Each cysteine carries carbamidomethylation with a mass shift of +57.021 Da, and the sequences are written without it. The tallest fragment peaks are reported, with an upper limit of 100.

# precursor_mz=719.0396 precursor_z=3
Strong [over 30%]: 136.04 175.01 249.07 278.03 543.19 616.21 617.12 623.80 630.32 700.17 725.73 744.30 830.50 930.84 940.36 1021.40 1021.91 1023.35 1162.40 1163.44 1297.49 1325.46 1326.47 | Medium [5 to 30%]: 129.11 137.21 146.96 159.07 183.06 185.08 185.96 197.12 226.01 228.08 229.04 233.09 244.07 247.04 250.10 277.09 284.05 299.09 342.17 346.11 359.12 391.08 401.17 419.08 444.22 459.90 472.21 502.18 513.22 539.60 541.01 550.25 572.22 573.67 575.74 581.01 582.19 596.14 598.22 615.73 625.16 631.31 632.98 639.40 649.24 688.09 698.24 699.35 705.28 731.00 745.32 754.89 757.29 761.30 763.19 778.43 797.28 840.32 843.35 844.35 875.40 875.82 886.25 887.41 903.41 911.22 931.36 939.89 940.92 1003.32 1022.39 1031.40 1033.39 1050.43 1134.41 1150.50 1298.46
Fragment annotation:
- y(1), 175.01
- y(3), 359.12
- y(4), 472.21
- y(5), 543.19
- y(6), 630.32
- y(8), 830.50
- y(10), 1050.43
- y(13)^2, 705.28
- y(15)^2, 840.32
- y(16)^2, 875.82
- y(17)^2, 940.36
- y(18)^2, 1021.91
- b(2), 277.09
- b(10), 1162.40
- b(11), 1325.46
- b(13)^2, 763.19
- y(2)-18, 228.08
- y(7)-18, 699.35
- b(5)-18, 572.22
- b(7)-18, 843.35
- a(2), 249.07
- imm Y, 136.04
- y(6) M+1, 631.31
- b(10) M+1, 1163.44
- b(11) M+1, 1326.47
Candidates, best first:
#1 IYEAIRDDEGYISSALLAR	99%
Modifications: none
Precursor error: +0.6 ppm
Intensity explained: 36%
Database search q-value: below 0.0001
Protein match: Protein splicing site (Tery_0425, Q119D9)
Location: 1895-1913
Organism: Trichodesmium erythraeum

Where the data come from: The biological material was derived from Trichodesmium erythraeum IMS101. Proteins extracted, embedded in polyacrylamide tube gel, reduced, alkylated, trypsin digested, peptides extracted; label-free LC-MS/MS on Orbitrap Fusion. Sample conditions: strain: IMS101. The sample was digested using trypsin. For these measurements the instrument was Orbitrap Fusion. Fragments were measured at unit resolution, so match them within 0.5 m/z.